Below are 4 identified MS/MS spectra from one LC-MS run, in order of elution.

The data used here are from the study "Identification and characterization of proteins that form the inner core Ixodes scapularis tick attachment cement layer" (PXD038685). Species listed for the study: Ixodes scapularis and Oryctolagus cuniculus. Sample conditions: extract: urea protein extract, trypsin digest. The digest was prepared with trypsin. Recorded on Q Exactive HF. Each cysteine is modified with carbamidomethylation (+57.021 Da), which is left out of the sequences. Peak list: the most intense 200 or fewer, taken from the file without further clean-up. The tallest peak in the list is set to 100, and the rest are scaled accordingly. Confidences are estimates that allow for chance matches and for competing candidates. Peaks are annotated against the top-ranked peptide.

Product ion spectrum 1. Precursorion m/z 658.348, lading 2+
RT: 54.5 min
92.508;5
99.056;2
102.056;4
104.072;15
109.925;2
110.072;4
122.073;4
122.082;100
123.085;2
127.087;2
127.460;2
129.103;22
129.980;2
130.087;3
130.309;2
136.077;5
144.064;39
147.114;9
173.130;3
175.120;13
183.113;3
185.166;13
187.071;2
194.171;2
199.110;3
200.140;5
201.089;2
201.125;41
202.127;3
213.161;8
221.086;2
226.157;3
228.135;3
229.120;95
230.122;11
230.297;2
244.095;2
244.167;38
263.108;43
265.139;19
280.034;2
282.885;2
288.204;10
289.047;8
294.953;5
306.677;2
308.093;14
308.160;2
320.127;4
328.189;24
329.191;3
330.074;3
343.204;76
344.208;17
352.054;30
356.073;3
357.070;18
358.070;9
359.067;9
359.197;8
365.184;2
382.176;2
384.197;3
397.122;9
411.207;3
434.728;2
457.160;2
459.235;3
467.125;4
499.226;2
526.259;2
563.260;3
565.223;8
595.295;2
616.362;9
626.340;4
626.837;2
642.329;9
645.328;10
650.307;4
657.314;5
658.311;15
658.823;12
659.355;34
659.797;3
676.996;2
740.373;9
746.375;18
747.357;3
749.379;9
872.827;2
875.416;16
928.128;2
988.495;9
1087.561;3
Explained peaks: 147.114 [y1+], 244.167 [y2+], 359.197 [y3+], 645.328 [y6+], 746.375 [y7+], 875.416 [y8+], 988.495 [y9+], 1087.561 [y10+], 229.120 [b2+], 328.189 [b3+], 129.103 [y1-H2O+], 130.087 [y1-NH3+], 226.157 [y2-H2O+], 201.125 [a2+], 102.056 [E immonium], 202.127 [a2+ isotope], 230.122 [b2+ isotope], 329.191 [b3+ isotope]
Peptide: VEVLETGTQDPK
Reliability: very strong, 99%
Share of listed intensity explained: 31%

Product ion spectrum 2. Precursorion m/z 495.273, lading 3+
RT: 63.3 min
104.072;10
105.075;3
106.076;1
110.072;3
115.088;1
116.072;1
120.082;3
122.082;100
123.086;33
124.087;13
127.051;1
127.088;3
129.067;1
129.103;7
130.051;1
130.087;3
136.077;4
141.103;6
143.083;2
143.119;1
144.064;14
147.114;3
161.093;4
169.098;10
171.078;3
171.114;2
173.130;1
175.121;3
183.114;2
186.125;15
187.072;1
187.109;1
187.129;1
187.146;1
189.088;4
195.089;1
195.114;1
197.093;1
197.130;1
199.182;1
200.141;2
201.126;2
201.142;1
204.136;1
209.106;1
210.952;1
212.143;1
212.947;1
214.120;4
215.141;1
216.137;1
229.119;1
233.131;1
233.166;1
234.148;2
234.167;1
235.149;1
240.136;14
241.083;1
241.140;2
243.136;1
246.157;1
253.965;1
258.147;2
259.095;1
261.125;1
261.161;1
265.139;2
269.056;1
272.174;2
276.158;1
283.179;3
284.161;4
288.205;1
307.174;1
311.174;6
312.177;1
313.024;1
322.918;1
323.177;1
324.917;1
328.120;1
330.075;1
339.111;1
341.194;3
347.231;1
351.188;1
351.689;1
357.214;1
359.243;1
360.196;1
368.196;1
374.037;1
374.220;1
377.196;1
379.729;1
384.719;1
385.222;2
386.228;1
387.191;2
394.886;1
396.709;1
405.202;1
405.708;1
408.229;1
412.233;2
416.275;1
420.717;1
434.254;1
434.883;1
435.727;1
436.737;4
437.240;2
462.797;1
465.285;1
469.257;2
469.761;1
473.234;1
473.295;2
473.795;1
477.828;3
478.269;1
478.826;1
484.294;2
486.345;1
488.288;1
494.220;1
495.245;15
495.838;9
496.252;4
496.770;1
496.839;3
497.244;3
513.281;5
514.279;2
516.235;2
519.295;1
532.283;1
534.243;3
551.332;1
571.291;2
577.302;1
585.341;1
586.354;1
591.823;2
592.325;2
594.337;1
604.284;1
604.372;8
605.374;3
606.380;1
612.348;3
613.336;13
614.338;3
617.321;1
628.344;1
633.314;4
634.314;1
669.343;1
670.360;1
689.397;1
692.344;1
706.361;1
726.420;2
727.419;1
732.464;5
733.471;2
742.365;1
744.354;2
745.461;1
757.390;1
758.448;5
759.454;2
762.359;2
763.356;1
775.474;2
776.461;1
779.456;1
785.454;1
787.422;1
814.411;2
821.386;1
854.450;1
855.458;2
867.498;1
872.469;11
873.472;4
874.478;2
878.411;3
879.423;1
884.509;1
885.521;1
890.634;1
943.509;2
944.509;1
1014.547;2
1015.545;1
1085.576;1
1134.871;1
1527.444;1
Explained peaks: 147.114 [y1+], 204.136 [y2+], 341.194 [y3+], 412.233 [y4+], 612.348 [y6+], 872.469 [y8+], 436.737 [y8++], 943.509 [y9+], 1014.547 [y10+], 1085.576 [y11+], 591.823 [y12++], 394.886 [y12+++], 189.088 [b2+], 669.343 [b14++], 129.103 [y1-H2O+], 130.087 [y1-NH3+], 186.125 [y2-H2O+], 187.109 [y2-NH3+], 594.337 [y6-H2O+], 171.078 [b2-H2O+], 284.161 [b3-H2O+], 854.450 [b9-H2O+], 161.093 [a2+], 110.072 [H immonium], 136.077 [Y immonium], 187.129 [y2-H2O+ isotope], 437.240 [y8++ isotope], 592.325 [y12++ isotope], 873.472 [y8+ isotope], 874.478 [y8+ 2nd isotope], 944.509 [y9+ isotope], 1015.545 [y10+ isotope]
Peptide: TSLPAAAPYLSAHGK
Reliability: very strong, 99%
Share of listed intensity explained: 18%

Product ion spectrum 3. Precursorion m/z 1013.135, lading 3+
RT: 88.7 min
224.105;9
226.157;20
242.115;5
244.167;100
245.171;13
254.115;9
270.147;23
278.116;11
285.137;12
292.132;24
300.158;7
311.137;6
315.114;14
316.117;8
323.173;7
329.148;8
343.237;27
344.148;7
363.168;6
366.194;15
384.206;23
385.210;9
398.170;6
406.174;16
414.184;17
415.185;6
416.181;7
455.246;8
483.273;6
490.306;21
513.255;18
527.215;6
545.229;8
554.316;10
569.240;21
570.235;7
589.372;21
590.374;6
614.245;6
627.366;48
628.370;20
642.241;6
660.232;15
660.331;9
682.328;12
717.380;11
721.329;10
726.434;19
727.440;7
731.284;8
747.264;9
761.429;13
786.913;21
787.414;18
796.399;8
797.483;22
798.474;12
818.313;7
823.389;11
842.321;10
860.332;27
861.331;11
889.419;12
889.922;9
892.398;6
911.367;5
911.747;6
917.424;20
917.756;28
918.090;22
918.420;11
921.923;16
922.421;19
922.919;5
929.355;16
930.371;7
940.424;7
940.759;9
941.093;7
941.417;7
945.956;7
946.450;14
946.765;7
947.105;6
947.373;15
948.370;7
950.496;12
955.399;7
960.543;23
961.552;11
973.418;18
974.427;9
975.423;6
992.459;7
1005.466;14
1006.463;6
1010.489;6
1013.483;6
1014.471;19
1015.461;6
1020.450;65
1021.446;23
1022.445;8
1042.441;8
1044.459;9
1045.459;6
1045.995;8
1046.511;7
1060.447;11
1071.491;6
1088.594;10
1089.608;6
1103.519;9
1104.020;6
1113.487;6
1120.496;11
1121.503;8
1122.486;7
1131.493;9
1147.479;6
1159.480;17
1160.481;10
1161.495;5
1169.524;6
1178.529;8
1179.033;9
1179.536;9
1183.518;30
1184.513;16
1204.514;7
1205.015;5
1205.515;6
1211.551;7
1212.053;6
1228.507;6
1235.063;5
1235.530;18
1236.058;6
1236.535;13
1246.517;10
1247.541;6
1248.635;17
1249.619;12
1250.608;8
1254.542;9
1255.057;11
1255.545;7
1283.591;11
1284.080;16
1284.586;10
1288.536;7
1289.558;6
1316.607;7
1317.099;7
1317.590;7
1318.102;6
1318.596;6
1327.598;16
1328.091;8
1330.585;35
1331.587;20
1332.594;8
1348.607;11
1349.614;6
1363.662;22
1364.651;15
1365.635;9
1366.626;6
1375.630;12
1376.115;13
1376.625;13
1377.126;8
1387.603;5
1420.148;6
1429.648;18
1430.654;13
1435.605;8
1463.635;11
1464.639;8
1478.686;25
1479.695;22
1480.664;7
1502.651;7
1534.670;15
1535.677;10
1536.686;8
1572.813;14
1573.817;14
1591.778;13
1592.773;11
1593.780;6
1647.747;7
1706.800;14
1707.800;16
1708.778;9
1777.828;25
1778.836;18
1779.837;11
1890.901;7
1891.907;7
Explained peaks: 244.167 [y2+], 343.237 [y3+], 490.306 [y4+], 627.366 [y5+], 726.434 [y6+], 797.483 [y7+], 960.543 [y8+], 1088.594 [y9+], 1248.635 [y10+], 1363.662 [y11+], 682.328 [y11++], 1478.686 [y12+], 1591.778 [y13+], 796.399 [y13++], 1706.800 [y14+], 1777.828 [y15+], 889.419 [y15++], 1890.901 [y16+], 945.956 [y16++], 1010.489 [y17++], 1045.995 [y18++], 1103.519 [y19++], 1211.551 [y21++], 1283.591 [y23++], 1375.630 [y25++], 917.424 [y25+++], 1147.479 [b12+], 226.157 [y2-H2O+], 270.147 [b3-H2O+], 224.105 [internal PSG-H2O], 242.115 [internal PSG], 300.158 [internal IAD], 316.117 [internal EDA], 329.148 [internal SPSG], 344.148 [internal DLD], 363.168 [internal QYA], 384.206 [internal VHF], 385.210 [internal AEIA], 415.185 [internal ADLD], 416.181 [internal PSGSS], 455.246 [internal AVHF], 483.273 [internal VHFV], 245.171 [y2+ isotope], 628.370 [y5+ isotope], 727.440 [y6+ isotope], 889.922 [y15++ isotope], 917.756 [y25+++ isotope], 918.090 [y25+++ 2nd isotope], 918.420 [y25+++ 3rd isotope], 946.450 [y16++ isotope], 961.552 [y8+ isotope], 1104.020 [y19++ isotope], 1212.053 [y21++ isotope], 1479.695 [y12+ isotope], 1592.773 [y13+ isotope], 1593.780 [y13+ 2nd isotope], 1707.800 [y14+ isotope], 1778.836 [y15+ isotope], 1779.837 [y15+ 2nd isotope], 1891.907 [y16+ isotope]
Peptide: VTSPSGSSEDAEIADLDDCQYAVHFVPK
Reliability: very strong, 99%
Share of listed intensity explained: 37%

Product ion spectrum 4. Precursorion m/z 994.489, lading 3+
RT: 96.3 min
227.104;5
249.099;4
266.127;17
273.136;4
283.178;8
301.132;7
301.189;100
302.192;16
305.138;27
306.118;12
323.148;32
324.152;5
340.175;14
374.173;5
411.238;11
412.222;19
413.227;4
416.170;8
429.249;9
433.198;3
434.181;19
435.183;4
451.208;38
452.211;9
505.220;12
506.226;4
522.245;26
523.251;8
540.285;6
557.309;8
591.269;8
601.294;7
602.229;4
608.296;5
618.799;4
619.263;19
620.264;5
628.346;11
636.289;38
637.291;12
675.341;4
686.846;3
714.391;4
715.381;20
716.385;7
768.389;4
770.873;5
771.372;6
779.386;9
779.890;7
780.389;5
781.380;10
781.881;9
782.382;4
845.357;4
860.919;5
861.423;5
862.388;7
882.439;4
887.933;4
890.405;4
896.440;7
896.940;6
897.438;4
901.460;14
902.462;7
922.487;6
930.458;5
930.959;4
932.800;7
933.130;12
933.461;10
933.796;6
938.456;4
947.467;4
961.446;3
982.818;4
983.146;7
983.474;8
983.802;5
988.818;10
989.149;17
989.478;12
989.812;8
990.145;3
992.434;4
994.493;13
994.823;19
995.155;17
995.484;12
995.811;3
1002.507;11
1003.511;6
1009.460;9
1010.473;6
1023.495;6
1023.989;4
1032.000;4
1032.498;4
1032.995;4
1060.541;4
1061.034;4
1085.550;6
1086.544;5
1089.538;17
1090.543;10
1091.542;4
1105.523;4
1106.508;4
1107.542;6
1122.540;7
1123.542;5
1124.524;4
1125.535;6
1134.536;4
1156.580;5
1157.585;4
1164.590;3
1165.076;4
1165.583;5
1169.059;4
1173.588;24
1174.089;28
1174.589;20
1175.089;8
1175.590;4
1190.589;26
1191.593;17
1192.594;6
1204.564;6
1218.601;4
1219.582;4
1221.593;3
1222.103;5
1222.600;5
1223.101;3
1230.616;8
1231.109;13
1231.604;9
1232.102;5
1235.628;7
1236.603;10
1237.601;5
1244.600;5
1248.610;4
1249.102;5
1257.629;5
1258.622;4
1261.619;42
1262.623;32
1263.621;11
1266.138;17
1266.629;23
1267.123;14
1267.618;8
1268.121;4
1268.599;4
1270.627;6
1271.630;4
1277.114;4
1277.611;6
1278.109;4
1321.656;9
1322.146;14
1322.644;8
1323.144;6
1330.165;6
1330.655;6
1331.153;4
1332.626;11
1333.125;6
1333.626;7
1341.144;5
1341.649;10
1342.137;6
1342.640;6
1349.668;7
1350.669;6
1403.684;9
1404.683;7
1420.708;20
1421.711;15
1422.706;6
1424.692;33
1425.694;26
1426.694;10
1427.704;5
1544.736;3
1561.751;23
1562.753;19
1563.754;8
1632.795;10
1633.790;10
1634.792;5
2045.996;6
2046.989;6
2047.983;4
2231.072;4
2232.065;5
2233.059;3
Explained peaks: 301.189 [y3+], 429.249 [y4+], 557.309 [y5+], 628.346 [y6+], 715.381 [y7+], 901.460 [y8+], 1002.507 [y9+], 1089.538 [y10+], 1190.589 [y11+], 1261.619 [y12+], 1424.692 [y13+], 1561.751 [y14+], 781.380 [y14++], 1632.795 [y15+], 930.458 [y17++], 1060.541 [y19++], 1173.588 [y21++], 1230.616 [y22++], 1266.138 [y23++], 1330.165 [y24++], 932.800 [y25+++], 323.148 [b3+], 451.208 [b4+], 522.245 [b5+], 636.289 [b6+], 862.388 [b8+], 1009.460 [b9+], 1122.540 [b10+], 618.799 [b11++], 1349.668 [b12+], 675.341 [b12++], 1420.708 [b13+], 779.386 [b14++], 860.919 [b15++], 896.440 [b16++], 1277.114 [b23++], 1341.144 [b24++], 283.178 [y3-H2O+], 411.238 [y4-H2O+], 412.222 [y4-NH3+], 540.285 [y5-NH3+], 1244.600 [y12-NH3+], 1544.736 [y14-NH3+], 1164.590 [y21-H2O++], 1165.076 [y21-NH3++], 1321.656 [y24-NH3++], 305.138 [b3-H2O+], 306.118 [b3-NH3+], 433.198 [b4-H2O+], 434.181 [b4-NH3+], 505.220 [b5-NH3+], 619.263 [b6-NH3+], 845.357 [b8-NH3+], 992.434 [b9-NH3+], 1105.523 [b10-NH3+], 1403.684 [b13-NH3+], 770.873 [b14-NH3++], 887.933 [b16-NH3++], 938.456 [b17-NH3++], 1032.000 [b19-H2O++], 1125.535 [b20-NH3++], 1204.564 [b22-NH3++], 1268.599 [b23-NH3++], 608.296 [a6+], 988.818 [prec-NH3+++], 994.493 [prec+++], 227.104 [internal PE], 266.127 [internal HQ], 273.136 [internal HY-CO], 301.132 [internal HY], 374.173 [internal PEF], 714.391 [internal PEFLNL], 302.192 [y3+ isotope], 324.152 [b3+ isotope], 413.227 [y4-NH3+ isotope], 435.183 [b4-NH3+ isotope], 452.211 [b4+ isotope], 506.226 [b5-NH3+ isotope], 523.251 [b5+ isotope], 620.264 [b6-NH3+ isotope], 637.291 [b6+ isotope], 716.385 [y7+ isotope], 771.372 [b14-NH3++ isotope], 779.890 [b14++ isotope], 780.389 [b14++ 2nd isotope], 781.881 [y14++ isotope], 782.382 [y14++ 2nd isotope], 861.423 [b15++ isotope], 896.940 [b16++ isotope], 897.438 [b16++ 2nd isotope], 902.462 [y8+ isotope], 930.959 [y17++ isotope], 933.130 [y25+++ isotope], 933.461 [y25+++ 2nd isotope], 933.796 [y25+++ 3rd isotope], 989.149 [prec-NH3+++ isotope], 989.478 [prec-NH3+++ 2nd isotope], 989.812 [prec-NH3+++ 3rd isotope], 994.823 [prec+++ isotope], 995.155 [prec+++ 2nd isotope], 995.484 [prec+++ 3rd isotope], 1003.511 [y9+ isotope], 1032.498 [b19-H2O++ isotope], 1032.995 [b19-H2O++ 2nd isotope], 1061.034 [y19++ isotope], 1090.543 [y10+ isotope], 1091.542 [y10+ 2nd isotope], 1123.542 [b10+ isotope], 1165.583 [y21-NH3++ isotope], 1174.089 [y21++ isotope], 1174.589 [y21++ 2nd isotope], 1175.089 [y21++ 3rd isotope], 1191.593 [y11+ isotope], 1192.594 [y11+ 2nd isotope], 1231.109 [y22++ isotope], 1231.604 [y22++ 2nd isotope], 1232.102 [y22++ 3rd isotope], 1262.623 [y12+ isotope], 1263.621 [y12+ 2nd isotope], 1266.629 [y23++ isotope], 1267.123 [y23++ 2nd isotope], 1267.618 [y23++ 3rd isotope], 1277.611 [b23++ isotope], 1278.109 [b23++ 2nd isotope], 1330.655 [y24++ isotope], 1331.153 [y24++ 2nd isotope], 1341.649 [b24++ isotope], 1350.669 [b12+ isotope], 1404.683 [b13-NH3+ isotope], 1421.711 [b13+ isotope], 1422.706 [b13+ 2nd isotope], 1425.694 [y13+ isotope], 1426.694 [y13+ 2nd isotope], 1427.704 [y13+ 3rd isotope], 1562.753 [y14+ isotope], 1563.754 [y14+ 2nd isotope], 1633.790 [y15+ isotope], 1634.792 [y15+ 2nd isotope]
Peptide: ANHQANPEFLNLAHYATSTWSAQQPGK
Reliability: very strong, 99%
Share of listed intensity explained: 82%